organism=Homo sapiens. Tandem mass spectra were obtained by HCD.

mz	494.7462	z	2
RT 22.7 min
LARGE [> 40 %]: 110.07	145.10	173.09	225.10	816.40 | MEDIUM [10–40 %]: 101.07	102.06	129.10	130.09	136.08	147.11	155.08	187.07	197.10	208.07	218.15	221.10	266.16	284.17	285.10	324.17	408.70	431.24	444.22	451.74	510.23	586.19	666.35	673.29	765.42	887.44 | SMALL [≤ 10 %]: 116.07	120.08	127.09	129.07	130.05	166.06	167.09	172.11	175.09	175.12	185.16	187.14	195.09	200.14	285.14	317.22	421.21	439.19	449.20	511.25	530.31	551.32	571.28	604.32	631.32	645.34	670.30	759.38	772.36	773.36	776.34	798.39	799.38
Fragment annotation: y1 +K 147.11, y2 +H 284.17, y3 +F 431.24, y4 +V 530.31, y5 +D 645.34, y6 +N 759.38, y7 +G 816.40, y7 2+ 408.70, y8 +A 887.44, y8 2+ 444.22, b2 +TA 173.09, y1-H2O 129.10, y1-NH3 130.09, y2-H2O 266.16, y7-H2O 798.39, y7-NH3 799.38, b2-H2O 155.08, a2 145.10, internal-AG-CO 101.07, internal-AG 129.07, internal-FH 285.14, H immonium 110.07, F immonium 120.08
Potential peptides:
#1 TAGNDVFHK: 99%
Modifications: none; Molecular formula: C43H65N13O14; Calculated mass: 987.4774 Da; Mass error: +0.5 ppm; Backbone bonds with an ion: 8 of 8; Source protein: Chloride intracellular channel protein 3 (CLIC3, O95833); Protein positions: 103-111; Species: Homo sapiens; Measured neutral mass: 987.478 Da; Order not fixed by the main ion series: none